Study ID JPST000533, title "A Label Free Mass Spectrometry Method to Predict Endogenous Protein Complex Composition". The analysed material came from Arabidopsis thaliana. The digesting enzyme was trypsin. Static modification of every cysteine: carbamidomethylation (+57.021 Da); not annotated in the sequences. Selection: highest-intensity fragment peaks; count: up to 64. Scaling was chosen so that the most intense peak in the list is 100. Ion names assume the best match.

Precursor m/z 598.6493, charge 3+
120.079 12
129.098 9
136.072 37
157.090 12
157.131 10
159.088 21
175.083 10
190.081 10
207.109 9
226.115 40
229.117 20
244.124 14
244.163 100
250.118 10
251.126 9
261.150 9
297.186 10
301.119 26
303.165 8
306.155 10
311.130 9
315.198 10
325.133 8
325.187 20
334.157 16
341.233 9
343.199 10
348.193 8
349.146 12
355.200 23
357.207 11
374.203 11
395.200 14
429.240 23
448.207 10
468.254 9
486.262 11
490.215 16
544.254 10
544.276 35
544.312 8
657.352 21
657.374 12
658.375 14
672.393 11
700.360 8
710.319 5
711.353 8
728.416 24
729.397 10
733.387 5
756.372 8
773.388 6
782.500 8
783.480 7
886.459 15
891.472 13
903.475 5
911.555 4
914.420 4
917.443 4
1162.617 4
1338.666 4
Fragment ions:
mz,ion
244.163,y2
429.240,y4
544.276,y5
657.352,y6
891.472,y8
1338.666,y11
343.199,b4
903.475,b8
355.200,y3-17
226.115,b3-18
325.187,b4-18
886.459,b8-17
348.193,internal YAI
120.079,imm F
First choice: VGSVIFWNYAIDGQPK (highly likely)
Bonds covered: 7 of 15
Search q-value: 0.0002
Precursor neutral mass: 1792.926 Da
Residues the ladder does not order: V1-V4, F6-N8, Y9-A10, G13-Q14, P15-K16